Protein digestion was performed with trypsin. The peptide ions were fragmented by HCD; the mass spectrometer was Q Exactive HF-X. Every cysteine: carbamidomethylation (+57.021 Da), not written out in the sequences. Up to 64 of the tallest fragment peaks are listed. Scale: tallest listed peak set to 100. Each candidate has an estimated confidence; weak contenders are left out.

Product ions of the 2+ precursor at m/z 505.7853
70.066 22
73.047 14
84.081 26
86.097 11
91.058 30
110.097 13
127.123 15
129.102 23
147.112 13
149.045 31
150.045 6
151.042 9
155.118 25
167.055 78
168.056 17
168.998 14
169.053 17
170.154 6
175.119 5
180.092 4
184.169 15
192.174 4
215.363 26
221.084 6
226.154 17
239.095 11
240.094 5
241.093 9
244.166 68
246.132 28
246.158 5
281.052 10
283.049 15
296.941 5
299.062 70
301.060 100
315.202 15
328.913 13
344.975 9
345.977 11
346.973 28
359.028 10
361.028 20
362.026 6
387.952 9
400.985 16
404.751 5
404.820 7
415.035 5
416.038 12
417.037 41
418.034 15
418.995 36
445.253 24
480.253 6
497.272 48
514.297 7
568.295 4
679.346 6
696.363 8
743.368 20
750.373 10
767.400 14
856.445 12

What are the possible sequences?
[Delta:H(2)C(2)]-KLNDAQAPK (highly likely, 90%)

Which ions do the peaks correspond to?
imm. P 70.07, imm. K-NH3 84.08, imm. L/I 86.10, a1 127.12, y1-H2O 129.10, y1 147.11, b1 155.12, y2-H2O 226.15, y2 244.17, y3 315.20, b4 497.27, y5 514.30, b6-NH3 679.35, b6 696.36, y7 743.37, b7-NH3 750.37, b7 767.40, y8 856.45

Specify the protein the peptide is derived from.
Immunoglobulin G-binding protein A (spa, P38507, Staphylococcus aureus), residues 261 to 269.

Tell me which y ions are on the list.
y1, y2, y3, y5, y7 and y8.

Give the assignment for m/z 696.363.
mz=696.363; ion=b6; description=the first 6 residues (KLNDAQ), charge 1+